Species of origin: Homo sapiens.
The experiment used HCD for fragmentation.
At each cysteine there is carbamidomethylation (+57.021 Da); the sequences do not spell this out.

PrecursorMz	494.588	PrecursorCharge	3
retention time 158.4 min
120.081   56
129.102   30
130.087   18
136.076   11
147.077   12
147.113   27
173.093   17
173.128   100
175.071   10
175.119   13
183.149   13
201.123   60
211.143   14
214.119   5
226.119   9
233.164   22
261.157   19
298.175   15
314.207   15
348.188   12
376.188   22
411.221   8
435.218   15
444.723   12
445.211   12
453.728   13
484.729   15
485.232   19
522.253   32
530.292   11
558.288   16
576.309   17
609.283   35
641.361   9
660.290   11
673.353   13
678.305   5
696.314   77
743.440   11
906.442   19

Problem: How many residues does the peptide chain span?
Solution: The peptide is 14 residues long.

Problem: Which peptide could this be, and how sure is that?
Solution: SLLFDPLSSSSSNK
Chance of being right: 0.99

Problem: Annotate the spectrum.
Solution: 173.128: a2+ | 696.314: y7+ | 201.123: b2+ | 120.081: imm. F | 609.283: y6+ | 522.253: y5+ | 129.102: y1-H2O+ | 147.113: y1+ | 376.188: internal-LFD | 261.157: y2+ | 906.442: y9+ | 130.087: y1-NH3+ | 576.309: b5+ | 558.288: b5-H2O+ | 435.218: y4+ | 314.207: b3+ | 298.175: internal-PLS | 211.143: internal-PL | 183.149: internal-PL-CO | 453.728: y9++ | 673.353: b6+ | 444.723: y9-H2O++ | 348.188: y3+ | 445.211: y9-NH3++ | 147.077: internal-SS-CO | 175.071: internal-SS | 678.305: y7-H2O+

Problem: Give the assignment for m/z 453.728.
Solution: m/z 453.728 is identified as y9++, representing the last 9 residues (PLSSSSSNK), charge 2+.